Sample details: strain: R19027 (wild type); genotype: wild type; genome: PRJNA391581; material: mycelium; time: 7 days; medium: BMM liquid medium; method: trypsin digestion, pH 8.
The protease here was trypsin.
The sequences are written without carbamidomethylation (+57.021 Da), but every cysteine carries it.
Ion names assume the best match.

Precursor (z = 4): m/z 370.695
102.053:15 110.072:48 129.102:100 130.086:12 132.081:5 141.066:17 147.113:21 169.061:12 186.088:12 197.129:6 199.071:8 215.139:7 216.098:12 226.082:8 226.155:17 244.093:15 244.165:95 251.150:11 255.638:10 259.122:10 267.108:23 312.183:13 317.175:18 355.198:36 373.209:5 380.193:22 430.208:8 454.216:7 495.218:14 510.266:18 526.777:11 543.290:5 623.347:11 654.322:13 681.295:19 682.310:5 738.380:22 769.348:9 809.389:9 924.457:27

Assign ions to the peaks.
{"147.113": "y1", "244.165": "y2", "373.209": "y3", "510.266": "y4", "255.638": "y4 2+", "623.347": "y5", "312.183": "y5 2+", "738.380": "y6", "924.457": "y7", "526.777": "y8 2+", "186.088": "b2", "129.102": "y1-H2O", "130.086": "y1-NH3", "226.155": "y2-H2O", "355.198": "y3-H2O", "454.216": "y7-NH3 2+", "169.061": "b2-NH3", "216.098": "internal-NE-CO", "226.082": "internal-NE-H2O", "244.093": "internal-NE", "251.150": "internal-LH", "267.108": "internal-HE", "380.193": "internal-LHE", "430.208": "internal-KWD", "495.218": "internal-DLHE", "543.290": "internal-IKWD", "110.072": "Imm-H"}

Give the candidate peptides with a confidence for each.
ANEIKWDLHEPK
Match confidence: secure
Could also be: none

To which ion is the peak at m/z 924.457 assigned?
The peak at m/z 924.457 belongs to y7, i.e. the last 7 residues (WDLHEPK), charge 1+.

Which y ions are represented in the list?
y1, y2, y3, y4, y5, y6, y7 and y8.